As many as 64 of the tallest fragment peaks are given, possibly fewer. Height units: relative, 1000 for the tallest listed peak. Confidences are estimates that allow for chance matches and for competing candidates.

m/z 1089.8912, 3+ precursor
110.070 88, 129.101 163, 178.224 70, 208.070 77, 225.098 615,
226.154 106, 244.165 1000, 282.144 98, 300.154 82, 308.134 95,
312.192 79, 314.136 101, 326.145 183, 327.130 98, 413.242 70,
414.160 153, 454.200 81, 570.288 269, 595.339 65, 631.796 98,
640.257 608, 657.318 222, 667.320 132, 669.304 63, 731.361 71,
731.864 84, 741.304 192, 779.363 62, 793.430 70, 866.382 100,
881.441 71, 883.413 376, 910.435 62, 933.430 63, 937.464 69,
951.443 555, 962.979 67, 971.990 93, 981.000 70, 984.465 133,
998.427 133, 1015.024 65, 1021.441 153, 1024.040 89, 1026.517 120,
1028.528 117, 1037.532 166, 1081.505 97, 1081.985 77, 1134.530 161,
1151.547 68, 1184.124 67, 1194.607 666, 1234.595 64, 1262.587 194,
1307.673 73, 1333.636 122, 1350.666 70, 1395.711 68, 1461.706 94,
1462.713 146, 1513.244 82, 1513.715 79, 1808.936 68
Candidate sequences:
#1 SHTQSQSQHLQAKPTTLSLPLTPESPNDPK | 99%
Molecular formula: C140H227N41O49
Monoisotopic mass: 3266.6531 Da
Error: -0.4 ppm
Intensity explained: 76%
Backbone bonds with an ion: 17 of 29
Observed mass: 3266.652 Da
Residues whose order the peaks leave open: S1-H2, S5-Q6, S7-H9, P14-L17, P20-L21, P23-E24, P26-D28, P29-K30
Labelled peaks: y2 at 244.165, y5 at 570.288, y6 at 657.318, y8 at 883.413, y9 at 984.465, y11 at 1194.607, y12 at 1307.673, b2 at 225.098, b3 at 326.145, b4 at 454.200, b6 at 669.304, b9 at 1021.441, b10 at 1134.530, b11 at 1262.587, b11^2+ at 631.796, b12 at 1333.636, b12^2+ at 667.320, b13 at 1461.706, b13^2+ at 731.361, b17^2+ at 937.464, b18^2+ at 981.000, b19^2+ at 1037.532, y1-18 at 129.101, y2-18 at 226.154, b3-18 at 308.134, b8-18 at 866.382, b18-18^2+ at 971.990, b19-18^2+ at 1028.528, b22-18^2+ at 1184.124, a11 at 1234.595, PTT-18 internal at 282.144, PTT internal at 300.154, PLT internal at 312.192, PES internal at 314.136, PND internal at 327.130, PTTL internal at 413.242, SPND internal at 414.160, PESPND internal at 640.257, Imm-H at 110.070, b13^2+ isotope at 731.864, b13 isotope at 1462.713

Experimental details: Fragmentation: HCD. Sample: chemically synthesised peptides.